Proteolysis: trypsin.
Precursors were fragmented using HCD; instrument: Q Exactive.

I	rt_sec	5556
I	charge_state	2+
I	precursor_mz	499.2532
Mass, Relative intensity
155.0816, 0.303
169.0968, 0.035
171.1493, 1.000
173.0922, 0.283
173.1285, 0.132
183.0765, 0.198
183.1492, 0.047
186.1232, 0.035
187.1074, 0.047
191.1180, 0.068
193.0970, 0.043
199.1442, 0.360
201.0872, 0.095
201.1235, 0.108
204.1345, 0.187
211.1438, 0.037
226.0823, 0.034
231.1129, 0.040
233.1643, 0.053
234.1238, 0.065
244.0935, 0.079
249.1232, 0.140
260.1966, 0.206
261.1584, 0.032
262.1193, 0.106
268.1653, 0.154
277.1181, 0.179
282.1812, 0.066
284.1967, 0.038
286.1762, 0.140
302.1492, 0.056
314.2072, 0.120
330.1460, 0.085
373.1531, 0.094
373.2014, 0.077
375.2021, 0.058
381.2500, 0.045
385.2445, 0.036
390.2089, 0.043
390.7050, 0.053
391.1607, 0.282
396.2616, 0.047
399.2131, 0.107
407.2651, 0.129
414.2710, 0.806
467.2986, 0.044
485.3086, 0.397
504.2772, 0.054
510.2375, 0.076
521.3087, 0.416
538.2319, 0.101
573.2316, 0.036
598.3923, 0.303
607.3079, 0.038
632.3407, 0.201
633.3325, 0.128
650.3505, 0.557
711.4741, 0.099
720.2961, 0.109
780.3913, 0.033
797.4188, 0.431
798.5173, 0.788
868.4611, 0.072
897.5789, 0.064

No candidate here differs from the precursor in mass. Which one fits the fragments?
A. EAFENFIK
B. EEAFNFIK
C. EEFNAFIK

A = EAFENFIK. Matches (b and y ions) = 9 for A, 5 for B and 3 for C.

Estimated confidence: 0.99
Fragment ions:
ion	m/z
a2+	173.0922
b2-H2O+	183.0765
b2+	201.0872
y2+	260.1966
y4++	261.1584
b3-H2O+	330.1460
int FEN-H2O	373.1531
int NFI	375.2021
y6-H2O++	390.2089
int FEN	391.1607
y6++	399.2131
y3+	407.2651
y4-NH3+	504.2772
y4+	521.3087
int FENF	538.2319
b5-H2O+	573.2316
y5-H2O+	632.3407
y5+	650.3505
b6-H2O+	720.2961
y6-NH3+	780.3913
y6+	797.4188
y7+	868.4611
Looks chimeric with: VVSLIAPIGK (2+, m/z 498.83): b2+ 199.1442, y2+ 204.1345, b3+ 286.1762, y4+ 414.2710, y5+ 485.3086, y6+ 598.3923, y7+ 711.4741, y9+ 897.5789